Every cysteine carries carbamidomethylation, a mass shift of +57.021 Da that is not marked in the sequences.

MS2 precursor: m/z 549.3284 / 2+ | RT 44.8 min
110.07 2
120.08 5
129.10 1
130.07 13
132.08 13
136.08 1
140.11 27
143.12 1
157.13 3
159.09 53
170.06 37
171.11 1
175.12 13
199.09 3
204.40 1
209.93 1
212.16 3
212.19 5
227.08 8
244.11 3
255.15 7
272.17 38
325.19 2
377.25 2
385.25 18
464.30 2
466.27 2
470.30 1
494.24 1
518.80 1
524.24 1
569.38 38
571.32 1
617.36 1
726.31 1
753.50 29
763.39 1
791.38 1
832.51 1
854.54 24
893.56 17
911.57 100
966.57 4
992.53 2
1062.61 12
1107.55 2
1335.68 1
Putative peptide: WGTK[Propionyl]K[Propionyl]LPR, 90%
Modifications: propionylation on K4 and propionylation on K5
Monoisotopic mass: 1096.6393 Da
Precursor mass error: +2.7 ppm
From protein: Large ribosomal subunit protein uL3 (RPL3, P14126)
Location: 233-240
Stretches of unproven order: none
Peak labels: 159.09 is imm W, 175.12 is y1, 244.11 is b2, 255.15 is y2-NH3, 272.17 is y2, 377.25 is y5^2+, 385.25 is y3, 569.38 is y4, 753.50 is y5, 854.54 is y6, 893.56 is y7-H2O, 911.57 is y7

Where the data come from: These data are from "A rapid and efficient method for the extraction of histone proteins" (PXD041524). The origin of the sample is Saccharomyces cerevisiae. For digestion, trypsin was used. Mass spectrometer used: Q Exactive HF.